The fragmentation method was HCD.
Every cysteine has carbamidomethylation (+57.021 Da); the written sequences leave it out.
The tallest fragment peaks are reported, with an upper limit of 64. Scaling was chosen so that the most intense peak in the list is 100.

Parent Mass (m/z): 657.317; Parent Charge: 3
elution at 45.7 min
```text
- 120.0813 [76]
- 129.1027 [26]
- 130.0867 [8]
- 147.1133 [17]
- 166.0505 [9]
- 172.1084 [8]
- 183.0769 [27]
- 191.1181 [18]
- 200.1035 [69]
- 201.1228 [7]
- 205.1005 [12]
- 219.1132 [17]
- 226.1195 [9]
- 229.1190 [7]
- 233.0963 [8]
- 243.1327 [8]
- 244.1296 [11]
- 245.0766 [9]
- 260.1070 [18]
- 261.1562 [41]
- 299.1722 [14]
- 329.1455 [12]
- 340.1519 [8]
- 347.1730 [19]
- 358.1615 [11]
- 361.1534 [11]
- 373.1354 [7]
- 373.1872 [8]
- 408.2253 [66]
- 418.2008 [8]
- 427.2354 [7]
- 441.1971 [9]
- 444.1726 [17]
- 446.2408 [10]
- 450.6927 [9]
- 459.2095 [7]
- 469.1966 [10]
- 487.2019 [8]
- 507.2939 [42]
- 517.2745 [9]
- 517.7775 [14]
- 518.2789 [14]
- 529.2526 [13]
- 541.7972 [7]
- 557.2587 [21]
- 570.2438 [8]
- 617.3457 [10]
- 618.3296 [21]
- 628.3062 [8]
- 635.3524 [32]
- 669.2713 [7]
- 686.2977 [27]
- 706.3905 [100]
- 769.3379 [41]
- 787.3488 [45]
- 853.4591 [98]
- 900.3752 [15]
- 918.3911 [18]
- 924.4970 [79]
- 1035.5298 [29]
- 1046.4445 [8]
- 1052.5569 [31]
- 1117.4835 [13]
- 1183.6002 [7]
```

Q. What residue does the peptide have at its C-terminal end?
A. Lysine (K)

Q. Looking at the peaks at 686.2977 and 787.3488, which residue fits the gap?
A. The interval measures 101.0511 and matches threonine (T), residue mass 101.0477.

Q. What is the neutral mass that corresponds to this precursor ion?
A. Taking the proton mass 1.00728 off the m/z and then multiplying by 3 gives 1968.929 Da.

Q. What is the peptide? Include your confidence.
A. AQEDLETMQAFAQVFNK
Confidence: high

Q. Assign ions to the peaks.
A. immonium F = 120.0813 | y1-18 = 129.1027 | y1-17 = 130.0867 | y1 = 147.1133 | a2 = 172.1084 | b2-17 = 183.0769 | int. AF-28 = 191.1181 | b2 = 200.1035 | int. DL-28 = 201.1228 | int. TM-28 = 205.1005 | int. AF = 219.1132 | int. DL = 229.1190 | int. TM = 233.0963 | int. LE = 243.1327 | y2-17 = 244.1296 | int. ED = 245.0766 | int. MQ = 260.1070 | y2 = 261.1562 | int. AQV = 299.1722 | b3 = 329.1455 | int. EDL-18 = 340.1519 | int. QAF = 347.1730 | int. EDL = 358.1615 | int. TMQ = 361.1534 | int. QED = 373.1354 | y3 = 408.2253 | y7(2+) = 427.2354 | b4 = 444.1726 | int. FAQV = 446.2408 | int. DLET = 459.2095 | int. EDLE = 487.2019 | y4 = 507.2939 | b5 = 557.2587 | y5-17 = 618.3296 | y5 = 635.3524 | b6-17 = 669.2713 | b6 = 686.2977 | y6 = 706.3905 | b7-18 = 769.3379 | b7 = 787.3488 | y7 = 853.4591 | b8-18 = 900.3752 | b8 = 918.3911 | y8 = 924.4970 | y9-17 = 1035.5298 | b9 = 1046.4445 | y9 = 1052.5569 | b10 = 1117.4835 | y10 = 1183.6002

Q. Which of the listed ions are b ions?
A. b2, b3, b4, b5, b6, b7, b8, b9 and b10.